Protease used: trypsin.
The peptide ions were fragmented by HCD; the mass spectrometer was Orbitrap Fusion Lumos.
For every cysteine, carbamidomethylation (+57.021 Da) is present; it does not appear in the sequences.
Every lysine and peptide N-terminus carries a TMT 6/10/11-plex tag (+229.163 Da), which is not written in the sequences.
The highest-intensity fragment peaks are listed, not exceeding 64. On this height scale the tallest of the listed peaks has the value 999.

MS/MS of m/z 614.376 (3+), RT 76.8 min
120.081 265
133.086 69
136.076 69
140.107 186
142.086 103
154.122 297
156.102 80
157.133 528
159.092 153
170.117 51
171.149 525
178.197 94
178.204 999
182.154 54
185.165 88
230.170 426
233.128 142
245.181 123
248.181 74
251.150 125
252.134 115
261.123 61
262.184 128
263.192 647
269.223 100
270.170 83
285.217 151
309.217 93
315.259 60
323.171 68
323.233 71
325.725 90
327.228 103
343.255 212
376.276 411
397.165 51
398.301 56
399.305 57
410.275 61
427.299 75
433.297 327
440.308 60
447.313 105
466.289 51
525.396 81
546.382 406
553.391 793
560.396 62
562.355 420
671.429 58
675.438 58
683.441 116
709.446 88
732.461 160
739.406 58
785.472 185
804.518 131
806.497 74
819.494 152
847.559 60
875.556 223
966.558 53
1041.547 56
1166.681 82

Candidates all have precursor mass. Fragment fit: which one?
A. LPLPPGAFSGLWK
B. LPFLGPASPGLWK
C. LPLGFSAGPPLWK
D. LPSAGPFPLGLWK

Final answer: A, LPLPPGAFSGLWK.

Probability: 99%
Peak assignments:
| m/z | ion |
|---|---|
| 553.391 | b3 |
| 230.170 | whole tag |
| 562.355 | y2 |
| 376.276 | y1 |
| 120.081 | F immonium |
| 875.556 | b7 |
| 343.255 | b1 |
| 732.461 | y4 |
| 159.092 | W immonium |
| 819.494 | y5 |
| 804.518 | b6 |
| 252.134 | internal-PPG |
| 1166.681 | b10 |
| 525.396 | a3 |
| 323.171 | internal-PPGA |
| 440.308 | b2 |
| 315.259 | a1 |
| 847.559 | a7 |
| 675.438 | y3 |
| 966.558 | y6 |